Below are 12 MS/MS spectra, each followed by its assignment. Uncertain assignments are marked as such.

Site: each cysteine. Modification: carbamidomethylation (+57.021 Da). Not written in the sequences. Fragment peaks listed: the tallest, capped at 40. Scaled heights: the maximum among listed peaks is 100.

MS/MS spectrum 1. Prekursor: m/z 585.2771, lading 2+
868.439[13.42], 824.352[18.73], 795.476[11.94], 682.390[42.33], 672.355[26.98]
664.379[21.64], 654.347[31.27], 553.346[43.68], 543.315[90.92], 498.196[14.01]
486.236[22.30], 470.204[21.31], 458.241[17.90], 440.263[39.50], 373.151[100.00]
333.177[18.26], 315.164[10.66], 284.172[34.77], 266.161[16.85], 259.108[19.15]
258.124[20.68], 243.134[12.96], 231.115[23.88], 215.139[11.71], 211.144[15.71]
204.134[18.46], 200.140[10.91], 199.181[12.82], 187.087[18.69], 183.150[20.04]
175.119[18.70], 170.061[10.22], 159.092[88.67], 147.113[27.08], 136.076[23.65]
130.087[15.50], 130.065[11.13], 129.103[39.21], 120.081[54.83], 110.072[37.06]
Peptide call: [Gln->pyro-Glu]-QEAWEPLEGK
Match confidence: confident, 99%
Peak annotations:
- 147.113: y1
- 204.134: y2
- 333.177: y3
- 543.315: y5
- 672.355: y6
- 498.196: b4
- 129.103: y1-H2O
- 130.087: y1-NH3
- 315.164: y3-H2O
- 654.347: y6-H2O
- 470.204: a4
- 159.092: immonium W

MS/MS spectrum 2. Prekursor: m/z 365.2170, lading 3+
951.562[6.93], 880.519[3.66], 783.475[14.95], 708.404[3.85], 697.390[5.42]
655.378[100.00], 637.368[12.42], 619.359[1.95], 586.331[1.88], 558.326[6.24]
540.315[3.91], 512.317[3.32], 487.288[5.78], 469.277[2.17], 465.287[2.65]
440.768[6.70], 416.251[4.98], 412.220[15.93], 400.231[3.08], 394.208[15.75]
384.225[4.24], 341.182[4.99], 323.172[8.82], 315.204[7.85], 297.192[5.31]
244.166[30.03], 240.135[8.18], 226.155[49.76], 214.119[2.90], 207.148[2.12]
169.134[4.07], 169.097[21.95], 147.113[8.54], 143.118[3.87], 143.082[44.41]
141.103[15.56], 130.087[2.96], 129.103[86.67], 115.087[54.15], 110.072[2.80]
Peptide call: AAAPKPAATAPK
Match confidence: confident, 99%
Peak annotations:
- 147.113: y1
- 244.166: y2
- 315.204: y3
- 416.251: y4
- 487.288: y5
- 558.326: y6
- 655.378: y7
- 783.475: y8
- 880.519: y9
- 440.768: y9++
- 951.562: y10
- 143.082: b2
- 214.119: b3
- 129.103: y1-H2O
- 130.087: y1-NH3
- 226.155: y2-H2O
- 297.192: y3-H2O
- 469.277: y5-H2O
- 540.315: y6-H2O
- 637.368: y7-H2O
- 115.087: a2
- 141.103: int. AP-CO
- 169.097: int. AP
- 240.135: int. AAP
- 341.182: int. PAAT
- 412.220: int. PAATA

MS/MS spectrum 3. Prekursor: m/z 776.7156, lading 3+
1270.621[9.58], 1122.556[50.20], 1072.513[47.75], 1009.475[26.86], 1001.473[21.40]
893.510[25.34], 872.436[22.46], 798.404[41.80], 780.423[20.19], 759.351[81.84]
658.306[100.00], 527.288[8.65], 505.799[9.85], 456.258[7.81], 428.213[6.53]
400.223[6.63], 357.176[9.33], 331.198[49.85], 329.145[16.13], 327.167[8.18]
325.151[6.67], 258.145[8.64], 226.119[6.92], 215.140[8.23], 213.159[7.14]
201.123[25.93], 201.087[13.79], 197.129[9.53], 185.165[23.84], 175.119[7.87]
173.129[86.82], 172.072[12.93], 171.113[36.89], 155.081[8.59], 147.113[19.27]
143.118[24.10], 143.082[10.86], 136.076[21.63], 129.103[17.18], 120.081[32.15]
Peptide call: SLGNVFDPVEKAEEFGYDALK
Match confidence: probable, 90%
Peak annotations:
- 147.113: y1
- 1270.621: y11
- 798.404: y14++
- 201.123: b2
- 258.145: b3
- 129.103: y1-H2O
- 173.129: a2
- 120.081: immonium F
- 136.076: immonium Y

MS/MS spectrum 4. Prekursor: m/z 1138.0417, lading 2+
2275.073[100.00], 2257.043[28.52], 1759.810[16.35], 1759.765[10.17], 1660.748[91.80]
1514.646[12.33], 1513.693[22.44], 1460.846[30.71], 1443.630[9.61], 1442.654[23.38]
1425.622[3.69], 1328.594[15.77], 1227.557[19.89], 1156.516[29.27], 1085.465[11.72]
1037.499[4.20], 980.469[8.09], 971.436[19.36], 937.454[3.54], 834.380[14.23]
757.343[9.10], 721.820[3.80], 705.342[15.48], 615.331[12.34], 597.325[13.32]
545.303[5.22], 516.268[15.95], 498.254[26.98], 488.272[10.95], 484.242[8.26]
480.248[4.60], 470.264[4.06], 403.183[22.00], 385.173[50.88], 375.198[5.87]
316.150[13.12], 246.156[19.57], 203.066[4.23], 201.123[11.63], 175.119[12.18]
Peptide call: SDLSLVFANTAANHECGLEAR
Match confidence: confident, 99%
Peak annotations:
- 175.119: y1
- 246.156: y2
- 375.198: y3
- 545.303: y5
- 705.342: y6
- 834.380: y7
- 971.436: y8
- 1085.465: y9
- 1156.516: y10
- 1227.557: y11
- 1328.594: y12
- 1442.654: y13
- 721.820: y13++
- 1513.693: y14
- 757.343: y14++
- 1660.748: y15
- 1759.810: y16
- 980.469: y18++
- 203.066: b2
- 316.150: b3
- 403.183: b4
- 516.268: b5
- 615.331: b6
- 470.264: y4-H2O
- 1425.622: y13-NH3
- 385.173: b4-H2O
- 498.254: b5-H2O
- 597.325: b6-H2O
- 488.272: a5
- 2275.073: prec
- 201.123: int. LS

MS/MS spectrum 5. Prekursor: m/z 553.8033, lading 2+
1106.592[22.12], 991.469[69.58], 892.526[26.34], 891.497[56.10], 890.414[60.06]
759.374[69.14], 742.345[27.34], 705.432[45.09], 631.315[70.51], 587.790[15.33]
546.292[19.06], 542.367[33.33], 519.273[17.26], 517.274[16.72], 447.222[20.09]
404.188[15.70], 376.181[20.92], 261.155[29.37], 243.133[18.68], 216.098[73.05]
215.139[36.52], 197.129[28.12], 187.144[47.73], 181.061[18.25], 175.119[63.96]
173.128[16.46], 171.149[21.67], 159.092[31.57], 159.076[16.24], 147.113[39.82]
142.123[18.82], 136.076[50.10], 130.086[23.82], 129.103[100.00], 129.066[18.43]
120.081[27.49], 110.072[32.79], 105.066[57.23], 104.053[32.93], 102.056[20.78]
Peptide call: SQWYGPLKK
Match confidence: confident, 99%
Peak annotations:
- 147.113: y1
- 542.367: y5
- 705.432: y6
- 216.098: b2
- 129.103: y1-H2O
- 130.086: y1-NH3
- 136.076: immonium Y
- 159.092: immonium W

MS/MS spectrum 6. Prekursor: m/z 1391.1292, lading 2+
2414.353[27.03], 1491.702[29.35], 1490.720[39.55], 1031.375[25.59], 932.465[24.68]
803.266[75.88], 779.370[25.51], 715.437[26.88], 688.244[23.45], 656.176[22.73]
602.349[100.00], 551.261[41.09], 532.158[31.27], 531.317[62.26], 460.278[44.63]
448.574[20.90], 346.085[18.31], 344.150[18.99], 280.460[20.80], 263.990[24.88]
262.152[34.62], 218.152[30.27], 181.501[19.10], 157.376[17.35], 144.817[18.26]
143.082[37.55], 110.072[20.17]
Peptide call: AAEADDDDIDLFGETTEEELAALEAK
Match confidence: probable, 90%
Peak annotations:
- 218.152: y2
- 460.278: y4
- 531.317: y5
- 602.349: y6
- 715.437: y7
- 1490.720: y14
- 143.082: b2
- 688.244: b7
- 803.266: b8
- 1031.375: b10

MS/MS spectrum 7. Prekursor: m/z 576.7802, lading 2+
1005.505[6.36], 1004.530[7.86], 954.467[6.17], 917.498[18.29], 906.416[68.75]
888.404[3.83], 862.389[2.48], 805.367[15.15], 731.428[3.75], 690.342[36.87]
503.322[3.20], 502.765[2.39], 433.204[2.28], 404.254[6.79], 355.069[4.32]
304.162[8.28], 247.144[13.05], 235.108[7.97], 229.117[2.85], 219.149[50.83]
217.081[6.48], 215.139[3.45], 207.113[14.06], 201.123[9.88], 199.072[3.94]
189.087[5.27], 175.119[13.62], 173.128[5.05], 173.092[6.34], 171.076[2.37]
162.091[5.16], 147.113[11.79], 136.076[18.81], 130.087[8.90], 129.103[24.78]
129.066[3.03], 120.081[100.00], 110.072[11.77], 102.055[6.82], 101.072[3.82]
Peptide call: FVTDGTVEER
Match confidence: confident, 99%
Peak annotations:
- 175.119: y1
- 304.162: y2
- 433.204: y3
- 690.342: y6
- 805.367: y7
- 906.416: y8
- 247.144: b2
- 888.404: y8-H2O
- 219.149: a2
- 173.128: int. VT-CO
- 189.087: int. TD-CO
- 199.072: int. TD-H2O
- 201.123: int. VT
- 217.081: int. TD
- 229.117: int. VE
- 102.055: immonium E
- 120.081: immonium F

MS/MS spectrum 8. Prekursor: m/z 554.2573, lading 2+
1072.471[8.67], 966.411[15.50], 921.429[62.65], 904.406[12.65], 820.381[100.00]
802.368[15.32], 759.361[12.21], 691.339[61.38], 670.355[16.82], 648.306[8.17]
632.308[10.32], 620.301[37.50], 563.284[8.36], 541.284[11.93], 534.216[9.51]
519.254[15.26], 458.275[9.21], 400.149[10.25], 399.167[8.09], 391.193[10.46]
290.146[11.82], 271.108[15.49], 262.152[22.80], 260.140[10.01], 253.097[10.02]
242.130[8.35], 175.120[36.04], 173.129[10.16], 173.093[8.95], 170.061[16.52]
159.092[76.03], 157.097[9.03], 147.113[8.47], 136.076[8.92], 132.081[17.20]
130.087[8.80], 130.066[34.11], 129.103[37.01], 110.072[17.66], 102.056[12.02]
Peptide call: WTEATQESR
Match confidence: confident, 99%
Peak annotations:
- 175.120: y1
- 262.152: y2
- 391.193: y3
- 519.254: y4
- 620.301: y5
- 691.339: y6
- 820.381: y7
- 921.429: y8
- 802.368: y7-H2O
- 904.406: y8-NH3
- 399.167: b3-H2O
- 260.140: a2
- 173.093: int. AT
- 102.056: immonium E
- 159.092: immonium W

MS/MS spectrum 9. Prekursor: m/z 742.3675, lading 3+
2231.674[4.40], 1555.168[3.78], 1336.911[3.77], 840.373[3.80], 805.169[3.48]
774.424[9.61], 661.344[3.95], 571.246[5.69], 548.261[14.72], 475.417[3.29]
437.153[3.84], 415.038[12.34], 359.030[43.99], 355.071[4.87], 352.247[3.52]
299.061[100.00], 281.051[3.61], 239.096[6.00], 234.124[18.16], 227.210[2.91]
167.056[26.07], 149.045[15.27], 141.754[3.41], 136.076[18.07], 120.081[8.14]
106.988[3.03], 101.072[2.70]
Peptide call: NFPVNNVQDLYM[Oxidation]LLMQNR
Match confidence: possible, 60%
Could also be: something unlisted [possible, 40%]
Peak annotations:
- 548.261: y4
- 661.344: y5
- 774.424: y6
- 234.124: a2
- 101.072: immonium Q
- 120.081: immonium F
- 136.076: immonium Y

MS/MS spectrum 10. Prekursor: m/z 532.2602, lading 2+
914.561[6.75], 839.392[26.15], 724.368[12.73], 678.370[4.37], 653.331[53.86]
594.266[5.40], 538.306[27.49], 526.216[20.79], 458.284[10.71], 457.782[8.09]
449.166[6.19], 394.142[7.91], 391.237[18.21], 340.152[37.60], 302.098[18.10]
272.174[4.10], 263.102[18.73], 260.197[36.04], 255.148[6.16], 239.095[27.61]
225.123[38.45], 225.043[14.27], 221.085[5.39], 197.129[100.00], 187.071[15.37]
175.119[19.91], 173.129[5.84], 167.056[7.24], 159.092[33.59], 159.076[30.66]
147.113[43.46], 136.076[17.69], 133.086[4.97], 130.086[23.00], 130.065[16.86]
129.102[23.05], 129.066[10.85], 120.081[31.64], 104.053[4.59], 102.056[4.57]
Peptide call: [Gln->pyro-Glu]-QIDADFMLK
Match confidence: confident, 99%
Peak annotations:
- 147.113: y1
- 260.197: y2
- 391.237: y3
- 538.306: y4
- 653.331: y5
- 724.368: y6
- 839.392: y7
- 225.123: b2
- 340.152: b3
- 526.216: b5
- 129.102: y1-H2O
- 130.086: y1-NH3
- 197.129: a2
- 159.076: int. DA-CO
- 187.071: int. DA
- 263.102: int. DF
- 302.098: int. DAD
- 394.142: int. DFM
- 449.166: int. DADF
- 104.053: immonium M
- 120.081: immonium F

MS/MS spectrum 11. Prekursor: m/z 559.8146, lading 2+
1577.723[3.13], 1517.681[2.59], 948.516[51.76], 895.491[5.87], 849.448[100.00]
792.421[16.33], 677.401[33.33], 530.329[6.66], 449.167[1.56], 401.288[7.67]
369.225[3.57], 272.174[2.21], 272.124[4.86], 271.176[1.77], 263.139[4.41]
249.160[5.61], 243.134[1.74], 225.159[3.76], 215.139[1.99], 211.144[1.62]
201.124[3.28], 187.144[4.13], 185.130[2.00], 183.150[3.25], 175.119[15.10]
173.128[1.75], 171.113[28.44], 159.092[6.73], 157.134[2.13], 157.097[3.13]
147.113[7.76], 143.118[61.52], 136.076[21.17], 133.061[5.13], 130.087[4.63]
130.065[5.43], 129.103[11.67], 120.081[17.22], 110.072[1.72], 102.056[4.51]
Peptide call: GIVGDFELLR
Match confidence: confident, 99%
Peak annotations:
- 175.119: y1
- 401.288: y3
- 530.329: y4
- 677.401: y5
- 792.421: y6
- 849.448: y7
- 948.516: y8
- 171.113: b2
- 271.176: y2-NH3
- 143.118: a2
- 129.103: int. VG-CO
- 157.097: int. VG
- 215.139: int. EL-CO
- 243.134: int. EL
- 272.124: int. VGD
- 449.167: int. GDFE
- 102.056: immonium E
- 120.081: immonium F

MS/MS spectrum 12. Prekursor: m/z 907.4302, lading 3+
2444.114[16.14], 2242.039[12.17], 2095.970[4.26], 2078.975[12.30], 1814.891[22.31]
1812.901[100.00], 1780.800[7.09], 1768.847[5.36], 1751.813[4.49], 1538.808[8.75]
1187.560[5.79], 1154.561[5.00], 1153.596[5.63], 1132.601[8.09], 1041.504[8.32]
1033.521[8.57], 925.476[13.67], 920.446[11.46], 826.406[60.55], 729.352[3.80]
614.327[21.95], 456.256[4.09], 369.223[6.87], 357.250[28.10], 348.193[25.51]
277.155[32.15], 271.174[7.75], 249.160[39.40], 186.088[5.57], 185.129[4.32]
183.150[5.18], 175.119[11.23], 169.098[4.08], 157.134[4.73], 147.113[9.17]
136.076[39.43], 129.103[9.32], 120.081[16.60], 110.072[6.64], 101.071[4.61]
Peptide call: YLAMFNDFNSHNLLDVPDSASPPR
Match confidence: probable, 90%
Peak annotations:
- 175.119: y1
- 369.223: y3
- 456.256: y4
- 614.327: y6
- 729.352: y7
- 826.406: y8
- 925.476: y9
- 1153.596: y11
- 2242.039: y20
- 2444.114: y22
- 277.155: b2
- 348.193: b3
- 249.160: a2
- 157.134: int. LA-CO
- 185.129: int. LA
- 110.072: immonium H
- 120.081: immonium F
- 136.076: immonium Y

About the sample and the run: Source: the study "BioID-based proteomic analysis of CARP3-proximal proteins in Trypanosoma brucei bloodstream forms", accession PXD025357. This one is from Trypanosoma brucei. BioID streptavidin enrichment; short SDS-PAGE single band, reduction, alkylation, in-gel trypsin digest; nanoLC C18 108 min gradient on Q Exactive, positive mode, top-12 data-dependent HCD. Proteins were digested with trypsin. Acquisition was done on Q Exactive. Peaks come from MaxQuant's processed lists, in which most multiply charged fragments are given as 1+.